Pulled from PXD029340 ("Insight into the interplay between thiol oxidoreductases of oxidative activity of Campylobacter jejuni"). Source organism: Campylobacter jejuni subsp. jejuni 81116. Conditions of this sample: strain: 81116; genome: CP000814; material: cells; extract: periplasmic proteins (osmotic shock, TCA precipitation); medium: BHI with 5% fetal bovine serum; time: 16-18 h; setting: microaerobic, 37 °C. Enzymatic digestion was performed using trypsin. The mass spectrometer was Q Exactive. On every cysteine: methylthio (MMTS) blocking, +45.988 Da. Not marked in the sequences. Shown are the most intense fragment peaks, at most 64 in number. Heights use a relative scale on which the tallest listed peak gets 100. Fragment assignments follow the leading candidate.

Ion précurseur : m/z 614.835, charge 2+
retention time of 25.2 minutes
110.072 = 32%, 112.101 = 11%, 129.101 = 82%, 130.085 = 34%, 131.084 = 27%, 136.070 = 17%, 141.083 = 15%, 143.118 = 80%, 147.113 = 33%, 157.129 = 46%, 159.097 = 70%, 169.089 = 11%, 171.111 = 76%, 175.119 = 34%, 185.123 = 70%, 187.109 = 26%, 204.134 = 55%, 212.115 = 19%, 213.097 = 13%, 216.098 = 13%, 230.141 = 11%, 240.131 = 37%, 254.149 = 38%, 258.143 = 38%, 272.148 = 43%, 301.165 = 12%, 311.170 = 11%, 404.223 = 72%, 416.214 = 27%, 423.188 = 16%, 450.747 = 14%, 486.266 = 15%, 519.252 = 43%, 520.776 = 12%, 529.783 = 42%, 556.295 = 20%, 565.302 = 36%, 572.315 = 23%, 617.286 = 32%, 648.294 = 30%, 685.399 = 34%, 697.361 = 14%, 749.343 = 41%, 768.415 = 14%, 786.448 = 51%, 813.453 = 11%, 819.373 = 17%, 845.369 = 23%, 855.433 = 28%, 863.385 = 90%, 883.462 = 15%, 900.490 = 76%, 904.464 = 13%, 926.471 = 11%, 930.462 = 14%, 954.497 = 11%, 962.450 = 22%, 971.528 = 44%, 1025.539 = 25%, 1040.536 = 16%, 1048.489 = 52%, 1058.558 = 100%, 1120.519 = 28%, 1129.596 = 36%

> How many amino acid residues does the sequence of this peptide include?
Its length is 12 residues.

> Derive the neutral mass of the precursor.
(m/z − 1.00728) × 2 = 1227.655 Da.

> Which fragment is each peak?
mz,ion
1058.558,y10
129.101,y1-H2O
143.118,a2
171.111,b2
900.490,y8
204.134,y2
786.448,y7
971.528,y9
529.783,y10²⁺
258.143,b3
240.131,b3-H2O
1129.596,y11
565.302,y11²⁺
130.085,y1-NH3
685.399,y6
147.113,y1
416.214,y4
187.109,y2-NH3
1025.539,b10
572.315,y5
556.295,y11-H2O²⁺
883.462,y8-NH3
486.266,y9²⁺
450.747,y8²⁺
216.098,internal NT
520.776,y10-H2O²⁺
311.170,b4-H2O
954.497,y9-NH3
813.453,b8

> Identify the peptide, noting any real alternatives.
VASANTLRPDGK - near certain

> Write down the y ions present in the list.
y1, y2, y4, y5, y6, y7, y8, y9, y10 and y11.

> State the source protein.
Aryl-sulfate sulfotransferase (E7R33_04650, A0A5T1CZA2), residues 290 to 301 (shared; other genes: 16).